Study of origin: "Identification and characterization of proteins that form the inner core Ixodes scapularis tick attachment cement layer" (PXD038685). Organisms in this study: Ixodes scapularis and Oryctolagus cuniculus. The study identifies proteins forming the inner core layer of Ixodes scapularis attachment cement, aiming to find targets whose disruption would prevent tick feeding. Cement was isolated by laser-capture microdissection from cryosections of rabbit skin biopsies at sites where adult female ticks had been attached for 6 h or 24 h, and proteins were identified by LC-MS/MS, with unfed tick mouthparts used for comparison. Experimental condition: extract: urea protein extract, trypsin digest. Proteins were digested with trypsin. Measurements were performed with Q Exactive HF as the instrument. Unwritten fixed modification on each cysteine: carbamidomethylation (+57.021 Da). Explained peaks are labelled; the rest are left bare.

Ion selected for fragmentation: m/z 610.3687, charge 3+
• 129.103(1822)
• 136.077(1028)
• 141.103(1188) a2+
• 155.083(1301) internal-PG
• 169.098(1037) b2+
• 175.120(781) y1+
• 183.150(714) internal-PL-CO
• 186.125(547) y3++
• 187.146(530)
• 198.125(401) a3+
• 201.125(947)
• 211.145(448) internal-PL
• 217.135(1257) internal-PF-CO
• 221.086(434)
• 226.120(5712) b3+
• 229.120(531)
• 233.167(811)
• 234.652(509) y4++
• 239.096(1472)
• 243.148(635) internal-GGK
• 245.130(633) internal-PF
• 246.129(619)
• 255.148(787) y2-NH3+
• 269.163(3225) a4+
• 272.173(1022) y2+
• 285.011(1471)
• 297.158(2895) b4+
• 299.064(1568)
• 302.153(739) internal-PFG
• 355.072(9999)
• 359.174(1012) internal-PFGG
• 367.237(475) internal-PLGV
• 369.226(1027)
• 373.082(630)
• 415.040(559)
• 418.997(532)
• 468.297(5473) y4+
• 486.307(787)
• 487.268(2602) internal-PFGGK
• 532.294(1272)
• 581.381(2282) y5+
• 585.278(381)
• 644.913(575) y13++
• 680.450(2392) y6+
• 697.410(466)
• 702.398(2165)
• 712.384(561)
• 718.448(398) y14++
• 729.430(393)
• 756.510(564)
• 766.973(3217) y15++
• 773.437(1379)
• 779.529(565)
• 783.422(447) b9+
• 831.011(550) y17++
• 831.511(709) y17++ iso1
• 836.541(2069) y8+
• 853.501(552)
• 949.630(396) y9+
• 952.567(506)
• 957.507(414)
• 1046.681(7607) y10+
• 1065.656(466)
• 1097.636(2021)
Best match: APGAPFGGKPLGVVLPVPR
Match probability: 99%
Modified residues: none
Elemental formula: C87H141N23O20
Theoretical neutral mass: 1828.0723 Da
Matched intensity: 60%
Organism: Ixodes scapularis
Precursor neutral mass: 1828.084 Da
Order not fixed by the main ion series: A1-P2, G7-K9, G12-V13